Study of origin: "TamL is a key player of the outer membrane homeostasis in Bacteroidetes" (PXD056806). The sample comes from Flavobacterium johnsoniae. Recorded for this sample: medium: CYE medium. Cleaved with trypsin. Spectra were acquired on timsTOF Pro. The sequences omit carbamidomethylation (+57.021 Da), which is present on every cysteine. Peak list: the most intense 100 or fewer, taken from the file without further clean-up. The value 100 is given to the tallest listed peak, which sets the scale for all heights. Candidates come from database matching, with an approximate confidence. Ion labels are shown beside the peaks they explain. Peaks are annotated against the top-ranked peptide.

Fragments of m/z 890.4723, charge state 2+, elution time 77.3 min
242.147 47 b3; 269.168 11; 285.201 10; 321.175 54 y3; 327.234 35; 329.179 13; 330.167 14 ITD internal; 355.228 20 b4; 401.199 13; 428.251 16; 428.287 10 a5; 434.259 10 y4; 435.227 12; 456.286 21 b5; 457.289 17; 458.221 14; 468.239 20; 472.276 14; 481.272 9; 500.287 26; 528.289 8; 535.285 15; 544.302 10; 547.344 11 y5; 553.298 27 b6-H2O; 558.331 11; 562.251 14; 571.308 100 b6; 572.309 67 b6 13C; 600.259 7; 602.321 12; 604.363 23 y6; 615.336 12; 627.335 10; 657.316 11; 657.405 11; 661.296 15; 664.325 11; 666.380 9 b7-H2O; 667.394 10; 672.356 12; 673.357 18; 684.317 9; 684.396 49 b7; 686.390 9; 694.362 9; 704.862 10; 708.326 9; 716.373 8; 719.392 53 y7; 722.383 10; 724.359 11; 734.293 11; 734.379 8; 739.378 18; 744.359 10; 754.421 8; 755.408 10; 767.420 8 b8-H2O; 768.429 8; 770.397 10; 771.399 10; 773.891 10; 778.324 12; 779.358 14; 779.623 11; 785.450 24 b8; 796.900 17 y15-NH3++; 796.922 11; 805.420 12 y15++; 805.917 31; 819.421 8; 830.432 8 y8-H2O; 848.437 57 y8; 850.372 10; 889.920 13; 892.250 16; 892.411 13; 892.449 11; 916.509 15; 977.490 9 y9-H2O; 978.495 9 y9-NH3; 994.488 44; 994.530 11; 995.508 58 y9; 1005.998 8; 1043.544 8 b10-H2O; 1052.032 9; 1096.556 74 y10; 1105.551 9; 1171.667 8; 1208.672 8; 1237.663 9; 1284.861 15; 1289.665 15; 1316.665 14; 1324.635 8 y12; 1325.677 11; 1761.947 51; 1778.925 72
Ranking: {"GIAITDLTFEN(+0.98)GLISSK": "99%"}
PTMs: deamidation on N11
Molecular formula: C79H130N18O28
Error: -0.1 ppm
Intensity explained: 44%
Bonds covered: 13 of 16
Neutral mass: 1778.930 Da